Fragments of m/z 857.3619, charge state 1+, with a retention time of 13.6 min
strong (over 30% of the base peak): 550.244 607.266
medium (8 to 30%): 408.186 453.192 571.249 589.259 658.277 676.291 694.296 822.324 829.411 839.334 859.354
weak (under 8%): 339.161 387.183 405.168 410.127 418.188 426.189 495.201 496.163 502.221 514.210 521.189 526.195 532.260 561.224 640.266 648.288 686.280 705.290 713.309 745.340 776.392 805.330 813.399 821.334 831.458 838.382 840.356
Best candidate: YSGPPSSY (99%)
Formula: C39H52N8O14 | Calculated mass: 856.3603 Da | Backbone bonds with an ion: 7 of 7 | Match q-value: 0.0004 | Protein match: Interleukin enhancer-binding factor 3 (ILF3, Q12906) | Residues: 867-874 | Organism: Homo sapiens | Precursor neutral mass: 856.355 Da | Residues the ladder does not order: none
Explained peaks:
m/z 339.161: int(SGPP)
m/z 405.168: b4
m/z 453.192: y4
m/z 502.221: b5
m/z 550.244: y5
m/z 571.249: b6-H2O
m/z 589.259: b6
m/z 607.266: y6
m/z 648.288: a7
m/z 658.277: b7-H2O
m/z 676.291: b7
m/z 694.296: y7
m/z 839.334: precursor-H2O

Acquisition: The sample was taken from Homo sapiens. Conditions of this sample: material: pleural effusion cells; clinical group: epithelioid malignant pleural mesothelioma; extract: HLA class I peptides (W6/32 immunoprecipitation). Protease treatment was omitted before the peptides were measured. Analysis was carried out on Bruker Daltonics timsTOF series.